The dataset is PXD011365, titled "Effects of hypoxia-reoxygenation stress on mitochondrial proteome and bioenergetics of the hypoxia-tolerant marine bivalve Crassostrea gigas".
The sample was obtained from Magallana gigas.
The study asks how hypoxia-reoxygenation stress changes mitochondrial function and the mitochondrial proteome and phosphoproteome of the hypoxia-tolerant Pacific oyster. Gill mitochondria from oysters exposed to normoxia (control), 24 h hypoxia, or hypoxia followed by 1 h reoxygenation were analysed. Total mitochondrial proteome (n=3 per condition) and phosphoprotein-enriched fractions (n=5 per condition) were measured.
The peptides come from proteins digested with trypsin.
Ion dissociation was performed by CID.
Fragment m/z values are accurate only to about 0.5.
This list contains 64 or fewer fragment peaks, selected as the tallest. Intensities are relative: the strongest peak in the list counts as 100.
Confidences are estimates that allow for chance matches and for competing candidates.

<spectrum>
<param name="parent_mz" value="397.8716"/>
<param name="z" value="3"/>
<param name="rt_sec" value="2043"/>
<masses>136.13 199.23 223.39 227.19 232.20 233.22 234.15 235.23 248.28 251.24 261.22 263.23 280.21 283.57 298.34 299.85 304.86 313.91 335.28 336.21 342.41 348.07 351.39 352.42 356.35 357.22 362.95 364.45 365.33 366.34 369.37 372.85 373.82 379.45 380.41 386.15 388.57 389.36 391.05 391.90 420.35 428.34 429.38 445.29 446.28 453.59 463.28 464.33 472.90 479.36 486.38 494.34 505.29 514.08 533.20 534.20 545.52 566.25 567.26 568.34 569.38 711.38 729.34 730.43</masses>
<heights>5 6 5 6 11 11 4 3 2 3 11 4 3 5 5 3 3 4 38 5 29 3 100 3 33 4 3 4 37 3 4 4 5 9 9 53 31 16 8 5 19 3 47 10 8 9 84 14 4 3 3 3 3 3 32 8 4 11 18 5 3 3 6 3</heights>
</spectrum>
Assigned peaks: 136.13 -> imm. Y | 232.20 -> y4^2 | 248.28 -> y2 | 251.24 -> b2 | 335.28 -> y3 | 356.35 -> b6-H2O^2 | 365.33 -> b6^2 | 420.35 -> b7-H2O^2 | 429.38 -> b7^2 | 445.29 -> y4-H2O | 463.28 -> y4 | 464.33 -> y4 iso1 | 479.36 -> b4 | 566.25 -> b5 | 729.34 -> b6 | 730.43 -> b6 iso1
Best match: IHLDSYQSTK
Match confidence: confident
Mods: none
Chemical formula: C52H82N14O18
Calculated mass: 1190.5932 Da
Precursor error: -0.2 ppm
Explained intensity: 40%
Cleavages seen: 6 of 9
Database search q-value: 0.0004
Organism: Magallana gigas